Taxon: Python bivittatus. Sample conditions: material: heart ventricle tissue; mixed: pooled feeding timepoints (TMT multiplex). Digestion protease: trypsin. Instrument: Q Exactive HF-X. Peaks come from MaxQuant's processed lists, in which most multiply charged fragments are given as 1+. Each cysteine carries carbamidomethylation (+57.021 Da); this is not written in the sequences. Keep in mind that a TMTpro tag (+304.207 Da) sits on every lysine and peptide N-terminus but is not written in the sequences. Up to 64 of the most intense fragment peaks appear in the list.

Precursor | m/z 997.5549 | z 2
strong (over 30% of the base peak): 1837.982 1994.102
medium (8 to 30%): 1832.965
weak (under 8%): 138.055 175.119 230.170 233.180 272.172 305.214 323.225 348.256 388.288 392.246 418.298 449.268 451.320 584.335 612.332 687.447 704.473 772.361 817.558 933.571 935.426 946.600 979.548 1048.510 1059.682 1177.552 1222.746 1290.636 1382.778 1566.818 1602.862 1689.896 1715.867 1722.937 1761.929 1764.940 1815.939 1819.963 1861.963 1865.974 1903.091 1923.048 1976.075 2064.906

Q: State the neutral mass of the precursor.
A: 1993.095 Da [(m/z − 1.00728) × 2].

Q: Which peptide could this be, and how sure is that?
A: SGYCYLEIKPR
Estimated probability: 99%

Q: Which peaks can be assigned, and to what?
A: y1 (175.119); y2 (272.172); tag ion (305.214); b1 (392.246); b2 (449.268); a3 (584.335); b3 (612.332); y3-NH3 (687.447); y3 (704.473); b4 (772.361); y4 (817.558); b5 (935.426); y5 (946.600); b6 (1048.510); y6 (1059.682); b7 (1177.552); y7 (1222.746); b8 (1290.636); y8 (1382.778); y10 (1602.862); b9 (1722.937); p (1994.102)

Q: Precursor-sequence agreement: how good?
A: m/z calculated: 997.5549. Resulting error: 0.0 ppm.